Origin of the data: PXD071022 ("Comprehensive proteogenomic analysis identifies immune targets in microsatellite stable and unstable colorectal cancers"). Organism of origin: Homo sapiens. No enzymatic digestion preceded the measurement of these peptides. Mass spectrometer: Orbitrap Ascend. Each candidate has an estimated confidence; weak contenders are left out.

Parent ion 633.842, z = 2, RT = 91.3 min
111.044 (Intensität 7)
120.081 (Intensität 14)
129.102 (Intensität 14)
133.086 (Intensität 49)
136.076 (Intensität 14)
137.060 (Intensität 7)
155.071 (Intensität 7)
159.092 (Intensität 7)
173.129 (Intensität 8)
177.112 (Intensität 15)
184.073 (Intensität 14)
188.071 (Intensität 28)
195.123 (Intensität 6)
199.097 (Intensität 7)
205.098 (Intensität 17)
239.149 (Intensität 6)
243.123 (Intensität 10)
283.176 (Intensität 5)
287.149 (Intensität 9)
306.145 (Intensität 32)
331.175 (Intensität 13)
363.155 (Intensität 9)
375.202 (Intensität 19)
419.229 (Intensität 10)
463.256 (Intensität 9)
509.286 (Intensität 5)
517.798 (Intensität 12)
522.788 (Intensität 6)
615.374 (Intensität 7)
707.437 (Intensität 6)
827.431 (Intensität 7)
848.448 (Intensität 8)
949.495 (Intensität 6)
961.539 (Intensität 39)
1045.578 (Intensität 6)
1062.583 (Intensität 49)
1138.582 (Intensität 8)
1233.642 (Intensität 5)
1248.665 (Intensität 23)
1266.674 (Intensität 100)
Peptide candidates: {"KLDKESFLTW": 0.90}
Modifications: none
Elemental formula: C60H91N13O17
Monoisotopic mass: 1265.6656 Da
Backbone bonds with an ion: 4 of 9
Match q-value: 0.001
Source protein: Transcriptional coactivator YAP1 (YAP1, P46937)
Neutral mass: 1265.669 Da
Order not shown by the fragments: L2-F7
Labelled peaks: parent (1266.674), b9 (1062.583), b8 (961.539), y2 (306.145), y1 (205.098), imm(F) (120.081), y3 (419.229), y9 (1138.582), b7 (848.448), imm(W) (159.092), b9-H2O++ (522.788)